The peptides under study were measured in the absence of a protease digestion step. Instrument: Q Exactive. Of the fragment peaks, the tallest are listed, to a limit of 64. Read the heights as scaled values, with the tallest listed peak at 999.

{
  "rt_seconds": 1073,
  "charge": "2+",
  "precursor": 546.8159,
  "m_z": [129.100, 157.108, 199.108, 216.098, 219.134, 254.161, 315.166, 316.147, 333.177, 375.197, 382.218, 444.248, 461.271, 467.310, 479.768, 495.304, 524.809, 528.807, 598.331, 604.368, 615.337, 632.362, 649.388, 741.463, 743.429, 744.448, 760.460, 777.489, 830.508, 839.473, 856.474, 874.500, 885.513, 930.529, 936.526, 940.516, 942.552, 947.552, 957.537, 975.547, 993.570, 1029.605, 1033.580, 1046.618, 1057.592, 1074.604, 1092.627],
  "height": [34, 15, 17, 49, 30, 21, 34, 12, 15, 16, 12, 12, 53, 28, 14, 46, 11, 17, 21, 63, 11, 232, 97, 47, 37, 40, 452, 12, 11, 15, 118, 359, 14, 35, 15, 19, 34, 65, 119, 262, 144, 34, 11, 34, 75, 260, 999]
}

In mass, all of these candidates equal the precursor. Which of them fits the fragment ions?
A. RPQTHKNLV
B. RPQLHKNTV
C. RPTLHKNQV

Best fit: B

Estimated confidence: confident
Ion assignments:
216.098: NT internal
219.134: y2
254.161: b2
315.166: y3-18
316.147: y3-17
333.177: y3
382.218: b3
444.248: y4-17
461.271: y4
467.310: a4
479.768: b8-17^2+
495.304: b4
598.331: y5
604.368: a5
615.337: b5-17
632.362: b5
743.429: b6-17
760.460: b6
839.473: y7
874.500: b7
936.526: y8
947.552: a8
957.537: b8-18
975.547: b8
1092.627: precursor